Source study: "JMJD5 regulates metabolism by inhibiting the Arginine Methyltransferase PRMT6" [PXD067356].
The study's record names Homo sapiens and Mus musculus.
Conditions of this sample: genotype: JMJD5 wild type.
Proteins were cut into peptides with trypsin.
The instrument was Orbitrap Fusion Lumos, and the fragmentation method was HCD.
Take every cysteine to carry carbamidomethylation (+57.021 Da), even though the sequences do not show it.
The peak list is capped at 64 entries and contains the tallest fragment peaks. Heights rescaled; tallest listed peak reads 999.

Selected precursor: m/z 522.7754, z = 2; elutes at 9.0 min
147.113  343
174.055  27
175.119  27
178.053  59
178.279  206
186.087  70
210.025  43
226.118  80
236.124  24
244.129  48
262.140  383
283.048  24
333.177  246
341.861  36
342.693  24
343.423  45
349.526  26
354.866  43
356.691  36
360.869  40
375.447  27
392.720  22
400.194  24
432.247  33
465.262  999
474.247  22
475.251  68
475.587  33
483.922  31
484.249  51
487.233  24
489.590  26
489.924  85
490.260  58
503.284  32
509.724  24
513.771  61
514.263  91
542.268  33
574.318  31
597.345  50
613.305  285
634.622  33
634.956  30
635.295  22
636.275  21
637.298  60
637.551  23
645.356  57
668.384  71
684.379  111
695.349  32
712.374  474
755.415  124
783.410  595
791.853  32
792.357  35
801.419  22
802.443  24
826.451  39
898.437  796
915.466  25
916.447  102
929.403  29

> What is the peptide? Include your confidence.
DGARAAAVADK
Match probability: 99%

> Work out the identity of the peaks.
147.113	y1
244.129	y2-H2O
262.140	y2
333.177	y3
356.691	b8 2+
392.720	y8-NH3 2+
400.194	b4
432.247	y4
465.262	y10 2+
503.284	y5
513.771	parent-H2O 2+
514.263	parent-NH3 2+
542.268	b6
574.318	y6
613.305	b7
645.356	y7
684.379	a8
695.349	b8-NH3
712.374	b8
755.415	a9
783.410	b9
898.437	b10

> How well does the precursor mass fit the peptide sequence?
The theoretical m/z is 522.7753, which gives an error of +0.3 ppm.

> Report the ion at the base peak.
m/z 465.262: y10 2+, the last 10 residues (GARAAAVADK), charge 2+.